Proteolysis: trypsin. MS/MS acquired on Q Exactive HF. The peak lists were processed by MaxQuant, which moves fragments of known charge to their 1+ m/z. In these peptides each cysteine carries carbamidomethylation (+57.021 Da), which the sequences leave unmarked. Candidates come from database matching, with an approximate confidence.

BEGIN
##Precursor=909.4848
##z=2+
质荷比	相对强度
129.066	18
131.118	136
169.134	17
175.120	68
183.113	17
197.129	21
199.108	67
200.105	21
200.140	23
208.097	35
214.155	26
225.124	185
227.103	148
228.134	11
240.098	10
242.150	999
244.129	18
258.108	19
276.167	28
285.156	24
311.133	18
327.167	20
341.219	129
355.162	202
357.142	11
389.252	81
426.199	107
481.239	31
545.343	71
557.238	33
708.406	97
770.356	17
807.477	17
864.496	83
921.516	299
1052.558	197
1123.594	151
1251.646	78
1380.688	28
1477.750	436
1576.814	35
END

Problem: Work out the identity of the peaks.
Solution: 175.120 y_1, 276.167 y_2, 389.252 y_3, 545.343 y_5, 708.406 y_6, 807.477 y_7, 864.496 y_8, 921.516 y_9, 1052.558 y_10, 1123.594 y_11, 1251.646 y_12, 1380.688 y_13, 1477.750 y_14, 1576.814 y_15, 242.150 b_2, 341.219 b_3, 225.124 b_2-NH3, 214.155 a_2, 169.134 int. VP-CO, 197.129 int. VP, 199.108 int. PE-CO, 200.105 int. QA, 200.140 int. QV-CO, 227.103 int. PE, 228.134 int. QV, 240.098 int. EQ-H2O, 258.108 int. EQ, 355.162 int. PEQ, 426.199 int. PEQA, 557.238 int. PEQAM

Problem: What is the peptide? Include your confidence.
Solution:
1) IQVPEQAMGGVYGVLTR, probability 99%

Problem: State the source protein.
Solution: Elongation factor 2 (SMACR_00852, A0A8S9A7J5), residues 734 to 750.

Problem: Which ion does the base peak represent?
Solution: The peak at m/z 242.150 is assigned to b_2, which represents the first 2 residues (IQ), charge 1+.

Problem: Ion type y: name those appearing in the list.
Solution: y1, y2, y3, y5, y6, y7, y8, y9, y10, y11, y12, y13, y14 and y15.